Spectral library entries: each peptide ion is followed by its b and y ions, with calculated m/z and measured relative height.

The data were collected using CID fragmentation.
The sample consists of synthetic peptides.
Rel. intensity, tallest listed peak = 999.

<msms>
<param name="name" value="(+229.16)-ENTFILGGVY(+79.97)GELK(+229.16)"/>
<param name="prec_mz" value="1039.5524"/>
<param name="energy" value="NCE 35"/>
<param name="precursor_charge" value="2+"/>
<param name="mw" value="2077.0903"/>
<mz>359.2128 376.2757 473.2557 489.3598 574.3034 618.4024 675.4238 721.3718 752.9044 803.4282 834.4559 860.4496 918.4535 947.5400 1004.5614 1017.5219 1061.5829 1074.5433 1131.5648 1160.6512 1244.6489 1357.7330 1403.6809 1460.7024 1504.8014 1589.7450 1605.8491 1702.8291 1719.8920</mz>
<h>70 380 110 180 130 30 180 480 10 30 809 20 210 829 300 529 140 360 999 220 629 250 110 40 110 130 90 280 80</h>
<label>"b1" "y1" "b2" "y2" "b3" "y3" "y4" "b4" "y11^2+" "y12^2+" "b5" "y13^2+" "y5" "b6" "b7" "y6" "b8" "y7" "y8" "b9" "y9" "y10" "b10" "b11" "y11" "b12" "y12" "b13" "y13"</label>
</msms>

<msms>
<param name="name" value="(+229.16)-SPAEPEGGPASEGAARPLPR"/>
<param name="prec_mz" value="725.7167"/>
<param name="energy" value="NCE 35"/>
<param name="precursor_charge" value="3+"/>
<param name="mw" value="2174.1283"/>
<mz>272.1717 317.2022 419.2563 482.3085 483.7776 485.2921 527.2936 611.3386 614.3347 639.8493 668.3600 709.4468 732.8813 780.4839 781.4077 837.5054 840.4301 845.9290 847.4208 881.4476 895.9471 897.4515 929.9739 952.4892 954.4730 1001.0156 1053.5800 1122.5629 1338.6375</mz>
<h>20 130 200 160 50 70 20 50 460 50 599 20 10 10 999 80 160 40 80 50 10 50 859 70 120 90 10 20 40</h>
<label>"y2" "b1" "y8^2+" "y4" "y9^2+" "b3" "y10^2+" "y12^2+" "b4" "y13^2+" "y14^2+" "y6" "y15^2+" "y7" "y16^2+" "y8" "b6" "y17^2+" "b16^2+" "y18^2+" "b17^2+" "b7" "y19^2+" "b18^2+" "b8" "b19^2+" "y10" "b10" "b12"</label>
</msms>

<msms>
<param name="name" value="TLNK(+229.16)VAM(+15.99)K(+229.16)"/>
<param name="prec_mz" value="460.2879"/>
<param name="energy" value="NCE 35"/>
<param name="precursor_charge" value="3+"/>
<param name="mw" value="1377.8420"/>
<mz>188.6415 215.1390 262.1592 297.6778 329.1819 343.7236 347.2120 376.2757 393.2578 428.7763 502.2940 523.3112 525.8409 582.8624 594.3483 686.4398 693.4167 785.5082</mz>
<h>90 90 40 150 40 300 130 999 569 480 80 559 140 370 839 60 110 80</h>
<label>"y1^2+" "b2" "y2^2+" "y3^2+" "b3" "b4^2+" "y4^2+" "y1" "b5^2+" "b6^2+" "b7^2+" "y2" "y5^2+" "y6^2+" "y3" "b4" "y4" "b5"</label>
</msms>

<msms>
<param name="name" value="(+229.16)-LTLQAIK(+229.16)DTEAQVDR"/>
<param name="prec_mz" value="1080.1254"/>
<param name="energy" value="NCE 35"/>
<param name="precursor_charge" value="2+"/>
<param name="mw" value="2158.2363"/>
<mz>343.2543 389.2143 444.3019 517.2729 557.3860 588.3100 613.9155 645.8462 671.4290 685.4446 717.3526 721.9528 756.4817 786.4741 801.9361 818.4003 821.9926 858.4781 869.5658 886.0219 909.0020 933.4272 935.5562 993.0696 1226.8236 1290.6851 1341.8506 1403.7692 1442.8983 1474.8063 1571.9409 1602.8649 1642.9780 1715.9490 1771.0366 1816.9966 1870.1050 1985.1320</mz>
<h>40 20 80 50 110 320 20 20 80 220 40 10 270 90 70 999 20 60 170 160 100 210 50 330 200 190 909 130 20 220 260 70 70 90 60 170 40 549</h>
<label>"b1" "y3" "b2" "y4" "b3" "y5" "b7^2+" "y9^2+" "b8^2+" "b4" "y6" "b9^2+" "b5" "b10^2+" "y12^2+" "y7" "b11^2+" "y13^2+" "b6" "b12^2+" "y14^2+" "y8" "b13^2+" "b14^2+" "b7" "y9" "b8" "y10" "b9" "y11" "b10" "y12" "b11" "y13" "b12" "y14" "b13" "b14"</label>
</msms>

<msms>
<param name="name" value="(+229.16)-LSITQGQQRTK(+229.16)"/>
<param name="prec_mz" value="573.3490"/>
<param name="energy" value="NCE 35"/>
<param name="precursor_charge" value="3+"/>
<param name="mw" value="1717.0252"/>
<mz>188.6415 317.2159 343.2543 376.2757 381.2452 430.2863 445.2745 473.7852 477.3234 537.8145 543.3704 588.3383 621.3618 633.4245 644.4180 671.8857 688.3964 761.4831 772.4766 829.4981 946.5632 957.5566 1085.6152 1175.6694</mz>
<h>31 16 172 281 31 203 47 94 406 125 328 187 172 31 312 62 999 31 468 94 47 78 31 31</h>
<label>"y1^2+" "y3^2+" "b1" "y1" "y4^2+" "b2" "y5^2+" "y6^2+" "y2" "y7^2+" "b3" "y8^2+" "b9^2+" "y3" "b4" "b10^2+" "y10^2+" "y4" "b5" "b6" "y6" "b7" "b8" "y8"</label>
</msms>

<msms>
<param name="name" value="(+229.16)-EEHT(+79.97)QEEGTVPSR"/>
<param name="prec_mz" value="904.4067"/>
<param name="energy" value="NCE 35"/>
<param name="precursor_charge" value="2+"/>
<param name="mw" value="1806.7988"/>
<mz>359.2128 458.2722 488.2554 532.2184 559.3198 596.7397 616.3413 625.3143 660.7827 675.7742 725.3040 745.3839 773.8348 806.3283 817.3508 874.4265 934.3869 1002.4850 1063.4294 1183.4990 1192.4720 1249.4935 1320.5580 1350.5413 1449.6096</mz>
<h>999 150 370 30 60 10 749 230 50 100 20 460 30 90 130 400 20 729 150 50 200 40 70 10 60</h>
<label>"b1" "y4" "b2" "b6^2+" "y5" "b7^2+" "y6" "b3" "y11^2+" "b9^2+" "y12^2+" "y7" "b11^2+" "b4" "b12^2+" "y8" "b5" "y9" "b6" "y10" "b7" "b8" "y11" "b9" "b10"</label>
</msms>

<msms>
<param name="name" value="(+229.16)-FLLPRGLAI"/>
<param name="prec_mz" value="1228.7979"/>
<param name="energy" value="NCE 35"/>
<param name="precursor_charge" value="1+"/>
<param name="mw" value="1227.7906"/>
<mz>377.2386 490.3227 603.4067 626.3984 700.4595 739.4825 852.5665 856.5606 913.5821 1026.6661 1097.7032</mz>
<h>150 480 999 200 20 80 80 330 60 80 260</h>
<label>"b1" "b2" "b3" "y6" "b4" "y7" "y8" "b5" "b6" "b7" "b8"</label>
</msms>

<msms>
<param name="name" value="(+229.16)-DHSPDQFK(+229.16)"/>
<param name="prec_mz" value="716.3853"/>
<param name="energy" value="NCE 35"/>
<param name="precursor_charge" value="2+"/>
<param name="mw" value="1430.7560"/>
<mz>345.1971 376.2757 432.2448 455.2168 482.2561 523.3442 544.2903 569.2881 651.4027 666.3409 766.4297 781.3678 863.4824 909.4264 950.5145 1056.4948 1087.5734</mz>
<h>490 210 70 50 270 170 50 500 999 50 50 979 909 90 400 60 470</h>
<label>"b1" "y1" "y5^2+" "b6^2+" "b2" "y2" "y7^2+" "b3" "y3" "b4" "y4" "b5" "y5" "b6" "y6" "b7" "y7"</label>
</msms>

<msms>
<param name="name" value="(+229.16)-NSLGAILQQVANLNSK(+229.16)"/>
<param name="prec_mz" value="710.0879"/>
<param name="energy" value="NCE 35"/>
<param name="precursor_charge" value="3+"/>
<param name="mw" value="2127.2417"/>
<mz>344.2131 345.7210 376.2757 402.7425 431.2452 438.2610 463.3078 487.7953 544.3292 551.8245 577.3507 601.3507 615.8538 672.3878 690.4348 728.9379 764.4564 785.4719 792.9672 804.4777 875.5148 893.0252 898.5559 974.5832 1026.6145 1102.6418 1154.6731 1230.7003 1253.7415 1324.7786</mz>
<h>13 13 379 25 13 25 316 38 63 25 999 63 202 796 265 25 25 265 13 291 329 25 164 76 89 25 76 25 63 38</h>
<label>"b1" "y4^2+" "y1" "y5^2+" "b2" "y6^2+" "y2" "y7^2+" "b3" "y8^2+" "y3" "b4" "y9^2+" "b5" "y4" "y11^2+" "y12^2+" "b6" "y13^2+" "y5" "y6" "y15^2+" "b7" "y7" "b8" "y8" "b9" "y9" "b10" "b11"</label>
</msms>